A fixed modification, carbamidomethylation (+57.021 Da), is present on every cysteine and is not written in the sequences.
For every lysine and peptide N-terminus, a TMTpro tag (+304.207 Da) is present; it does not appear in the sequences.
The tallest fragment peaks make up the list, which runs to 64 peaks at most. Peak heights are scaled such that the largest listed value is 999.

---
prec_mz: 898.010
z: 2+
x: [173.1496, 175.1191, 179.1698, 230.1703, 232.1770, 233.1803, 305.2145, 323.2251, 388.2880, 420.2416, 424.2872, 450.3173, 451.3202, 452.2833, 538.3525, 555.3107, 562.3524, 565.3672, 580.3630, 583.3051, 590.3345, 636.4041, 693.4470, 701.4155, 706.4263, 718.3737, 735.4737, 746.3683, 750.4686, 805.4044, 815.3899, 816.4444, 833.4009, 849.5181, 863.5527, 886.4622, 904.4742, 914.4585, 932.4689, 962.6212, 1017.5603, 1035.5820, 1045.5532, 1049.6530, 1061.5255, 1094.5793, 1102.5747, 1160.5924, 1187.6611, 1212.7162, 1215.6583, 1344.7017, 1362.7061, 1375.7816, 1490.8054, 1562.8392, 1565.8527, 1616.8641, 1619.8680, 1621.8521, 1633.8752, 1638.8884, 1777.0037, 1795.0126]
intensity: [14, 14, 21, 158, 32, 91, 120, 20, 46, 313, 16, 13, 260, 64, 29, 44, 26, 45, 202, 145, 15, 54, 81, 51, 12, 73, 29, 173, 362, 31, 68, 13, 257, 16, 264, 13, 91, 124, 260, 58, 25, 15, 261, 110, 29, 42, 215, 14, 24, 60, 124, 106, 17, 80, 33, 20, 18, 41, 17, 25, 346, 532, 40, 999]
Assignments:
m/z 451.3202: y1+
m/z 580.3630: y2+
m/z 693.4470: y3+
m/z 750.4686: y4+
m/z 863.5527: y5+
m/z 962.6212: y6+
m/z 1049.6530: y7+
m/z 1212.7162: y8+
m/z 1375.7816: y9+
m/z 420.2416: b1+
m/z 583.3051: b2+
m/z 746.3683: b3+
m/z 833.4009: b4+
m/z 932.4689: b5+
m/z 1045.5532: b6+
m/z 1102.5747: b7+
m/z 1215.6583: b8+
m/z 1344.7017: b9+
m/z 562.3524: y2-H2O+
m/z 815.3899: b4-H2O+
m/z 914.4585: b5-H2O+
m/z 555.3107: a2+
m/z 718.3737: a3+
m/z 805.4044: a4+
m/z 904.4742: a5+
m/z 1017.5603: a6+
m/z 1187.6611: a8+
m/z 1795.0126: parent+
m/z 305.2145: cleaved tag
Interpretation: DYYSVLGIEK [99%]
Mods: only the fixed ones
Calculated mass: 1794.0060 Da
Bonds covered: 9 of 9
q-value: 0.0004
From protein: DnaJ homolog subfamily B member 4 isoform X1 (DNAJB4, A0A9F5IRT7)
Taxon: Python bivittatus
Observed mass: 1794.005 Da

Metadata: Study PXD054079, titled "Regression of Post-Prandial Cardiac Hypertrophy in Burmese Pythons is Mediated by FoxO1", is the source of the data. The material is from Python bivittatus. The sample: material: heart ventricle tissue; mixed: pooled feeding timepoints (TMT multiplex). Peptides were generated by digestion with trypsin. The instrument in this experiment was Q Exactive HF-X. The peak lists were processed by MaxQuant, which moves fragments of known charge to their 1+ m/z.